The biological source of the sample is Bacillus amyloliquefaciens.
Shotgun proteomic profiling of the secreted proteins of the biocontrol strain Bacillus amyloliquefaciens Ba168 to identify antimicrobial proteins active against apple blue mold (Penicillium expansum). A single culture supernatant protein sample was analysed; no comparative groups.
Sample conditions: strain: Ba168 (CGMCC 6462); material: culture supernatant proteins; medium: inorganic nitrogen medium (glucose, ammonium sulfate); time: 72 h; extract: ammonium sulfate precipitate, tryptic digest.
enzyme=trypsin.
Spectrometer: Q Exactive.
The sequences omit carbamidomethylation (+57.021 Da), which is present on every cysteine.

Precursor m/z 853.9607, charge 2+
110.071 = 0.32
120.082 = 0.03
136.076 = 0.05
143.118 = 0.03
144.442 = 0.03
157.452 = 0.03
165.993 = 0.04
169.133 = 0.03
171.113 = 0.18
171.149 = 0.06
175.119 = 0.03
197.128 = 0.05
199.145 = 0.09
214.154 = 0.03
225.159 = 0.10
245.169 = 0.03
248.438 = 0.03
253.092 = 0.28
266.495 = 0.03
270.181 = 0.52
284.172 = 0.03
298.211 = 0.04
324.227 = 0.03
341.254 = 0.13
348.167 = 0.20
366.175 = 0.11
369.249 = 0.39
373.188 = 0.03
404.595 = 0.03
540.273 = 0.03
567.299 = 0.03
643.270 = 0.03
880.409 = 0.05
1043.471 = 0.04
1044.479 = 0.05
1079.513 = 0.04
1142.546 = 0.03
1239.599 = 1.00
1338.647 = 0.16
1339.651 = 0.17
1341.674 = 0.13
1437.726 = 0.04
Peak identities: 175.12 y1 +R, 880.41 y7, 1043.47 y8 +Y, 1142.55 y9 +V, 1239.60 y10 +P, 1437.73 y12 +VV, 171.11 b2 +VA, 270.18 b3 +V, 369.25 b4 +V, 143.12 a2, 341.25 a4, 169.13 int VP-CO, 171.15 int VV-CO, 197.13 int VP, 199.15 int VV, 298.21 int VVV, 136.08 immonium Y, 1044.48 y8 13C
Possible identities:
#1 VAVVVPVYNAEEYVR (high, 99%)
PTMs: none; Chemical formula: C79H123N19O23; Monoisotopic mass: 1705.9039 Da; Precursor mass error: +1.7 ppm; Share of listed intensity explained: 59%; Cleavages seen: 8 of 14; Source protein: Glycosyl transferase (BKP66_07980, A0AAP7N948); Residues: 37-51; Precursor neutral mass: 1705.907 Da; Residues the ladder does not order: V1-A2, N9-V14